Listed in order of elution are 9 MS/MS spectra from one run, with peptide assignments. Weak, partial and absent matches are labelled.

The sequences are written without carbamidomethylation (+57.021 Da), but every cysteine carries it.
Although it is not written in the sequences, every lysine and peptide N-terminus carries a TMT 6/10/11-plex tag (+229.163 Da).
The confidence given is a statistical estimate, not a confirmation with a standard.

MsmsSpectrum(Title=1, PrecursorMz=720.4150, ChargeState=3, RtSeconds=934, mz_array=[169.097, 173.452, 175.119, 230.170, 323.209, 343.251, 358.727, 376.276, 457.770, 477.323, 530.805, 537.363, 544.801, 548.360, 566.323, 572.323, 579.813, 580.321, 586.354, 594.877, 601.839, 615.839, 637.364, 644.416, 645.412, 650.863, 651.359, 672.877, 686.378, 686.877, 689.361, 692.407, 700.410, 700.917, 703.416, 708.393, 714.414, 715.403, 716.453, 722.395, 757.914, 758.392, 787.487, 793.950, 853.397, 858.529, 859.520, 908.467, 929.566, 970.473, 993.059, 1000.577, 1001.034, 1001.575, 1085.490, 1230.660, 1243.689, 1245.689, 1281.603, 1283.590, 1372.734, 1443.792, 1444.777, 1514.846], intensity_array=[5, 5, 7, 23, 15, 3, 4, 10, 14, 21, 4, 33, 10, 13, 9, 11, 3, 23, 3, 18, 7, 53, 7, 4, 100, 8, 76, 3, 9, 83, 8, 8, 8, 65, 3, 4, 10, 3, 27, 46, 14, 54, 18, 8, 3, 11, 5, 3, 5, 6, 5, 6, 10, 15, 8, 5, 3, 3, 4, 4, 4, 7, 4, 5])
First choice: LNDADPDDKPSKR selected as M+1 0.90
Calculated monoisotopic mass: 2157.1998 Da
Fragment matches: 175.119 (y1), 230.170 (intact tag), 343.251 (b1), 537.363 (y5 2+), 572.323 (b3), 586.354 (y6-NH3 2+), 594.877 (y6 2+), 692.407 (y8-NH3 2+), 700.917 (y8 2+), 716.453 (y4), 758.392 (b5), 793.950 (y10 2+), 908.467 (y12 2+), 970.473 (b7), 1085.490 (b8)

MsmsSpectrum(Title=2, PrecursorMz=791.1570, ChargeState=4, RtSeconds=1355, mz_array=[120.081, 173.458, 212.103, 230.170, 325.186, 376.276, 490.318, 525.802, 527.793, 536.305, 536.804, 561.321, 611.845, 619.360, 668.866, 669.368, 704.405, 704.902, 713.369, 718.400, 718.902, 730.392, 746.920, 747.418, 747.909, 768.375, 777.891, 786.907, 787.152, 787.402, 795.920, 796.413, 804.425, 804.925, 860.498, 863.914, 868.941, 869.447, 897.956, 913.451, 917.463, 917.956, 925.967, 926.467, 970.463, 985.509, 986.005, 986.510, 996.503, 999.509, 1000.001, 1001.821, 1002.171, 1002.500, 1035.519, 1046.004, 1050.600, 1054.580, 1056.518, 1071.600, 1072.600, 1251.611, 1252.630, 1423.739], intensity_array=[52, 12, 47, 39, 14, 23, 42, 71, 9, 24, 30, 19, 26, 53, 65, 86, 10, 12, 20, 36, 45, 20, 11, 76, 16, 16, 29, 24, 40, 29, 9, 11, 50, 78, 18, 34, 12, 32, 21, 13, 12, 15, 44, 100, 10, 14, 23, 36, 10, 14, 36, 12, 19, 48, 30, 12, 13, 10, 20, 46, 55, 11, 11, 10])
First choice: none found

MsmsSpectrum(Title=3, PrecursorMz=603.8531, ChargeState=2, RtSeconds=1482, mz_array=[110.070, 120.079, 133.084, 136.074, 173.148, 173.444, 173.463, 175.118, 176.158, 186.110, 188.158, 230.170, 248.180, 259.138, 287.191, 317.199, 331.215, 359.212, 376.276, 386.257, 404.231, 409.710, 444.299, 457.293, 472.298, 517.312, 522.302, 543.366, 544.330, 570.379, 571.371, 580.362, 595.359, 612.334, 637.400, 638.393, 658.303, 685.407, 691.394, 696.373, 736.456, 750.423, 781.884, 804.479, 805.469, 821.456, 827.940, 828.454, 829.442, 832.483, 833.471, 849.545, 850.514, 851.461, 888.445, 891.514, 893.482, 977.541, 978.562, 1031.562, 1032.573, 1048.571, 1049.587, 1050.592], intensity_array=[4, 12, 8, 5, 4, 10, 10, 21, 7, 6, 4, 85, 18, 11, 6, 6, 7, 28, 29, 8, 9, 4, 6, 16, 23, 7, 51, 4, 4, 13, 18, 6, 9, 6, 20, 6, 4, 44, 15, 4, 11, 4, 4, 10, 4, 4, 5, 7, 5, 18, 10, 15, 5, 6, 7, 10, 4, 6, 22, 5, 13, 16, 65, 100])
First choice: GVAIN[+0.9840]FVTR 0.99
Calculated monoisotopic mass: 1205.6971 Da
Precursor error: -4.5 ppm
Fragment matches: 120.079 (Imm-F), 175.118 (y1), 230.170 (intact tag), 259.138 (y2-NH3), 287.191 (b1), 386.257 (b2), 457.293 (b3), 522.302 (y4), 570.379 (b4), 685.407 (b5), 750.423 (y6), 804.479 (a6), 821.456 (y7), 832.483 (b6), 1032.573 (b8)

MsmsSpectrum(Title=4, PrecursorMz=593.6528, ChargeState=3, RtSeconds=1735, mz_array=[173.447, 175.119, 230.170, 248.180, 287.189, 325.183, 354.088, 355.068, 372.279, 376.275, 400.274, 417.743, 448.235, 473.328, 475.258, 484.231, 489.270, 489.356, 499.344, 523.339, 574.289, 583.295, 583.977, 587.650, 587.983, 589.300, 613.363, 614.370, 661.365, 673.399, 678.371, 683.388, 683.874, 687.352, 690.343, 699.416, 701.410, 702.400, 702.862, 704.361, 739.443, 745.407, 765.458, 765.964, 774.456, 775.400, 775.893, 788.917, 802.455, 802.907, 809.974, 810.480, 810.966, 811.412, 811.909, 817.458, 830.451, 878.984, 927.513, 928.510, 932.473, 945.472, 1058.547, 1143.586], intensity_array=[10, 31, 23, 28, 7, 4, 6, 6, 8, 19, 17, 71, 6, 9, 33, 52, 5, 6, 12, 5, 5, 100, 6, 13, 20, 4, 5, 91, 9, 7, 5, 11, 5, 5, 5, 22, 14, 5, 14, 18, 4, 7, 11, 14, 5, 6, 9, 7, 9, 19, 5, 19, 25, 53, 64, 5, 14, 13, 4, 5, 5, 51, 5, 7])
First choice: unassigned

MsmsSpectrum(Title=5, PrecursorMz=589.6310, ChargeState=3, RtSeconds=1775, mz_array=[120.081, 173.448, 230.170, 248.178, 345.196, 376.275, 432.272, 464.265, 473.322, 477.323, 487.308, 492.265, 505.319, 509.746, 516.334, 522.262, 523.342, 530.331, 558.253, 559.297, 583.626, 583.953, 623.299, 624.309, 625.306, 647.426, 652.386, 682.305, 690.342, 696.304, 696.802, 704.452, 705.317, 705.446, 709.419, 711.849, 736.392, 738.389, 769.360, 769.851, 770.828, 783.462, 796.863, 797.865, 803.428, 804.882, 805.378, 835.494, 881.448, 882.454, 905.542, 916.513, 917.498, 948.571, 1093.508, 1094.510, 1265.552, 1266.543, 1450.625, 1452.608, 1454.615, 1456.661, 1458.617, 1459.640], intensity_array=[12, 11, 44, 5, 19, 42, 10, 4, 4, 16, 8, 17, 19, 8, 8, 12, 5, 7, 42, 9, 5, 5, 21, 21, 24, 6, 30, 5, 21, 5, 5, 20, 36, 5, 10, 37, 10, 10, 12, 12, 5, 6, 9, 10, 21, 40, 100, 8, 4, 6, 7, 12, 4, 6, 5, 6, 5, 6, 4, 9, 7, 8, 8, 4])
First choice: DFMIQGGDFEK plus a sodium ion in place of a proton (+21.982 Da), site not determined 0.90
From protein: Photosynthetic NDH subunit of lumenal location 5, chloroplastic (PNSL5, Q9ASS6)
Fragment matches: 120.081 (Imm-F), 230.170 (intact tag), 345.196 (b1), 376.275 (y1), 464.265 (a2), 487.308 (y2-H2O), 492.265 (b2), 505.319 (y2), 583.626 (precursor-H2O 3+), 583.953 (precursor-NH3 3+), 623.299 (b3), 652.386 (y3), 711.849 (y10 2+), 736.392 (b4)

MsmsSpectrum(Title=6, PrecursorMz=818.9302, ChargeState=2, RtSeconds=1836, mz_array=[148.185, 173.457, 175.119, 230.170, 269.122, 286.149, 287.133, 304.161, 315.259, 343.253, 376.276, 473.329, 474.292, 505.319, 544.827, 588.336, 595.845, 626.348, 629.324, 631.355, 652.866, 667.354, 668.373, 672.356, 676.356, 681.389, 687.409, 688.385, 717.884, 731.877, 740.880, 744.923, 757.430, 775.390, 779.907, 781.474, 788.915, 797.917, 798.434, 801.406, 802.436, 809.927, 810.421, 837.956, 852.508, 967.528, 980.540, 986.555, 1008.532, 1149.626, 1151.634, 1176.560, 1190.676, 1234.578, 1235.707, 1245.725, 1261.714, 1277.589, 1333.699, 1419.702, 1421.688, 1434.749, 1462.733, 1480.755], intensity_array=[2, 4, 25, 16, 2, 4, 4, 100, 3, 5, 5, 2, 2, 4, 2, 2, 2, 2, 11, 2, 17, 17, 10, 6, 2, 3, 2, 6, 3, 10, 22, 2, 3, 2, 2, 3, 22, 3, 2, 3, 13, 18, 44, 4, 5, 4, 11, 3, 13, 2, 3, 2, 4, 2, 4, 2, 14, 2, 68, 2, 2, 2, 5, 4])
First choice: IMNVLGEPIDER plus a sodium ion in place of a proton (+21.982 Da), site not determined 0.90
Fragment matches: 175.119 (y1), 230.170 (intact tag), 286.149 (y2-H2O), 287.133 (y2-NH3), 304.161 (y2), 315.259 (a1), 343.253 (b1), 474.292 (b2), 588.336 (b3), 629.324 (y5), 687.409 (b4), 809.927 (precursor-H2O 2+), 810.421 (precursor-NH3 2+), 980.540 (a7), 1008.532 (b7), 1277.589 (y11-NH3), 1333.699 (b10), 1434.749 (a11), 1462.733 (b11)

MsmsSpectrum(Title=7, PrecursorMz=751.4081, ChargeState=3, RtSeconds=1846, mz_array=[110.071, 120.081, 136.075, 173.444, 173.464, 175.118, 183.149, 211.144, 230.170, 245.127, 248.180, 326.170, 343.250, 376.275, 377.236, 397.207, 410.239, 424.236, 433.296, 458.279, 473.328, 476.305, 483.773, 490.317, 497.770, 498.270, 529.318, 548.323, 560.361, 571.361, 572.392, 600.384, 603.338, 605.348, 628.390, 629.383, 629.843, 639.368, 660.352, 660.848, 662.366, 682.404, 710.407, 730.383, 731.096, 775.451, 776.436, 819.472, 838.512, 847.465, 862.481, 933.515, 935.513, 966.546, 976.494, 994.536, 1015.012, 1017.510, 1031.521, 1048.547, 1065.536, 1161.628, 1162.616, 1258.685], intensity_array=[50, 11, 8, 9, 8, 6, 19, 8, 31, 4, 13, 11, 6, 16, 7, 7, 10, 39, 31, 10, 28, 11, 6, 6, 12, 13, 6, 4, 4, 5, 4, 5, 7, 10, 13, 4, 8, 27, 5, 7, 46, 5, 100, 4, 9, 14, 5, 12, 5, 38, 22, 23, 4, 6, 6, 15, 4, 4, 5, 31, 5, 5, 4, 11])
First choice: FVYAHFPIN[+0.9840]ASIGGDGK 0.99
Calculated monoisotopic mass: 2251.2043 Da
Precursor error: -0.8 ppm
Fragment matches: 110.071 (Imm-H), 120.081 (Imm-F), 136.075 (Imm-Y), 183.149 (internal PI-CO), 211.144 (internal PI), 230.170 (intact tag), 245.127 (internal FP), 326.170 (internal PIN[+0.9840]), 376.275 (y1), 377.236 (b1), 397.207 (internal PIN[+0.9840]A), 424.236 (b5 2+), 433.296 (y2), 476.305 (b2), 497.770 (b6 2+), 498.270 (b6 2+ iso1), 548.323 (y3), 605.348 (y4), 629.843 (y11 2+), 639.368 (b3), 660.352 (b9 2+), 660.848 (b9 2+ iso1), 662.366 (y5), 710.407 (b4), 730.383 (b11-H2O 2+), 775.451 (y6), 819.472 (a5), 847.465 (b5), 862.481 (y7), 933.515 (y8), 994.536 (b6), 1031.521 (y9-NH3), 1048.547 (y9), 1161.628 (y10), 1258.685 (y11)

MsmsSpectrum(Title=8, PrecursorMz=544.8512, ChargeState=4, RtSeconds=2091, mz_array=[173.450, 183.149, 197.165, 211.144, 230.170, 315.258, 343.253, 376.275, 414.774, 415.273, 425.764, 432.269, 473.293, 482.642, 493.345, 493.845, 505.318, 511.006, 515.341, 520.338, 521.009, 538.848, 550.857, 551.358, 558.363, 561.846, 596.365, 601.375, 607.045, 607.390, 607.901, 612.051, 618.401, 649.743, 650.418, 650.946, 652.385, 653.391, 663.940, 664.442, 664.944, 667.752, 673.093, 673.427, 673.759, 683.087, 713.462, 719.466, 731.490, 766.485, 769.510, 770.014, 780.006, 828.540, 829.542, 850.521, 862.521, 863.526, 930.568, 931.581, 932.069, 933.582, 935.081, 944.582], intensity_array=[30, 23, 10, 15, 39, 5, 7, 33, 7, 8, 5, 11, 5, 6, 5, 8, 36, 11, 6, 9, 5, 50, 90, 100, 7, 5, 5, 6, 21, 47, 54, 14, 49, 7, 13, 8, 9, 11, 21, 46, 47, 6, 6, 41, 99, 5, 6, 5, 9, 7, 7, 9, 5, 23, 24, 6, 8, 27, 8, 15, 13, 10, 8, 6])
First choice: not identified

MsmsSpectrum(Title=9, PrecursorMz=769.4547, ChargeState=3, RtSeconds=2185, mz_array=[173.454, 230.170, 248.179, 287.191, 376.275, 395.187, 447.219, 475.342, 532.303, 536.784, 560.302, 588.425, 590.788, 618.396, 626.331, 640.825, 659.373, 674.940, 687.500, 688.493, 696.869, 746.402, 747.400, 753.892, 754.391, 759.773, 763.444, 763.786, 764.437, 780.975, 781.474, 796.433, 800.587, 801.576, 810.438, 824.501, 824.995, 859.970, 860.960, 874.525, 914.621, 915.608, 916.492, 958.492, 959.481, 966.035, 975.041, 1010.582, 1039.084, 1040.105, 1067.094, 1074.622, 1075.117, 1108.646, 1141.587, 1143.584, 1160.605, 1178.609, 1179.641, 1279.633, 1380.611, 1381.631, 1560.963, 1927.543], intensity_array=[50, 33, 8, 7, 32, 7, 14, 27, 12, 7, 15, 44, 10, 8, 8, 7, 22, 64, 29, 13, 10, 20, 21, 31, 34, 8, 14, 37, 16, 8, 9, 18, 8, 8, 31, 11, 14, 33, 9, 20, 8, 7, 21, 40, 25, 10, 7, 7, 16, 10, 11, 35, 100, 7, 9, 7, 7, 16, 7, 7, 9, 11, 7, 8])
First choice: none found

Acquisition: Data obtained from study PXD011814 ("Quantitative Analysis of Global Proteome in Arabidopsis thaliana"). The material is from Arabidopsis thaliana. The sample: material: seedling. Protein cleavage by trypsin. Acquisition: HCD on Q Exactive.